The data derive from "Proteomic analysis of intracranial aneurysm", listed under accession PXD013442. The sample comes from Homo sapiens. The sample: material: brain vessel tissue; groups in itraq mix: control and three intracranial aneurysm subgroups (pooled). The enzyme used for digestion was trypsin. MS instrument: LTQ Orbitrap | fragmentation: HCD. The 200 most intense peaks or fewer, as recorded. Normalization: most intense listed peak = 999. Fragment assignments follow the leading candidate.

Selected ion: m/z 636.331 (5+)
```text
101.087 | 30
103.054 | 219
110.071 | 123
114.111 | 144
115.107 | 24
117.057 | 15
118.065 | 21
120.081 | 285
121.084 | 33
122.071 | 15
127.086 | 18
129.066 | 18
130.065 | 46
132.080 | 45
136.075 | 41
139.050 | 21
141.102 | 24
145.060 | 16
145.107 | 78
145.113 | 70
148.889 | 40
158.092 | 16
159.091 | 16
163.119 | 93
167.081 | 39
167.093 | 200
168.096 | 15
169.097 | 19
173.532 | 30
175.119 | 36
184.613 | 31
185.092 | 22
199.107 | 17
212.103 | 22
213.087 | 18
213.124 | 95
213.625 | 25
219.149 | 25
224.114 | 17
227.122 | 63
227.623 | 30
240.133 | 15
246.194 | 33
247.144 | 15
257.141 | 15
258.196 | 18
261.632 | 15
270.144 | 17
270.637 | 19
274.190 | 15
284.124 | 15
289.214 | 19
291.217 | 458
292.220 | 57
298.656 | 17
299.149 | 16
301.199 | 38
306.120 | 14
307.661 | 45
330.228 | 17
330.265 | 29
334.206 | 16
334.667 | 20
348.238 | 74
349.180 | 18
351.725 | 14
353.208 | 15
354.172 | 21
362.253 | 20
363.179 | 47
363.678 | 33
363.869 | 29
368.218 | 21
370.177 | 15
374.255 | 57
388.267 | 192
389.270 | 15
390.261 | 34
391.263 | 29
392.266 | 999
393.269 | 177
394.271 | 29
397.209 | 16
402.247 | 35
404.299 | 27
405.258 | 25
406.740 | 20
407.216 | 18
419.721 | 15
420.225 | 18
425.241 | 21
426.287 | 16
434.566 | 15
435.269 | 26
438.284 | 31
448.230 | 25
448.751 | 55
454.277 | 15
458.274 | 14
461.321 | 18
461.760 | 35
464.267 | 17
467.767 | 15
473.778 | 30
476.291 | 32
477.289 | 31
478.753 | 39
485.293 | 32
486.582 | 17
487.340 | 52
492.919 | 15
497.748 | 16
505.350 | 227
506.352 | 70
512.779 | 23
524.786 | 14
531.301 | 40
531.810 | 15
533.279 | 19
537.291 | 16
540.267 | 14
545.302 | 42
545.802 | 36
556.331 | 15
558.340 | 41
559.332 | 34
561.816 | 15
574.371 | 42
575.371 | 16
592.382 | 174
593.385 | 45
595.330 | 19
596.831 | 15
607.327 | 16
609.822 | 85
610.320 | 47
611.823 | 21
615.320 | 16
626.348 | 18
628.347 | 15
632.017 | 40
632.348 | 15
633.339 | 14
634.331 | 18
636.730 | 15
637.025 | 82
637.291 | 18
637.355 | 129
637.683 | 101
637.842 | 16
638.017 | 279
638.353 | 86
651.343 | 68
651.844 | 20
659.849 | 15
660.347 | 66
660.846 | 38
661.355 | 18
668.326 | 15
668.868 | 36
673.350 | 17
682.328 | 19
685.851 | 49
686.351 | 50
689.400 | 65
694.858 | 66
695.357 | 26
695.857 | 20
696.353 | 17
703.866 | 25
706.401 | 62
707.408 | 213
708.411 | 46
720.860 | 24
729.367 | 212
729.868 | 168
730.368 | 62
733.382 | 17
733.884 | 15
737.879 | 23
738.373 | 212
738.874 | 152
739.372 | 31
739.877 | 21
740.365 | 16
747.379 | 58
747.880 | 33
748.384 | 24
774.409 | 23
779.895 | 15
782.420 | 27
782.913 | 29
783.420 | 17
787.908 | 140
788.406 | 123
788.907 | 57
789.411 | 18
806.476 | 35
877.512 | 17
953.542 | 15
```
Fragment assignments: 291.22 is y1; 392.27 is y2; 505.35 is y3; 227.12 is b3 2+; 540.27 is b4; 270.64 is b4 2+; 299.15 is b5 2+; 363.18 is b6 2+; 419.72 is b7 2+; 448.23 is b8 2+; 274.19 is y1-NH3; 374.26 is y2-H2O; 487.34 is y3-H2O; 261.63 is b4-H2O 2+; 354.17 is b6-H2O 2+; 659.85 is b13-H2O 2+; 425.24 is a3; 110.07 is immonium H; 120.08 is immonium F; 114.11 is reporter ion; 115.11 is reporter ion; 121.08 is immonium F isotope; 227.62 is b3 2+ isotope; 292.22 is y1 isotope; 363.68 is b6 2+ isotope; 393.27 is y2 isotope; 394.27 is y2 2nd isotope; 506.35 is y3 isotope
Hits:
- (+144.10)-GGH(+57.02)SGQLGPSSVAPSFRPEDELEHLTK(+144.10) (prob. 30%)
Precursor neutral mass: 3176.619 Da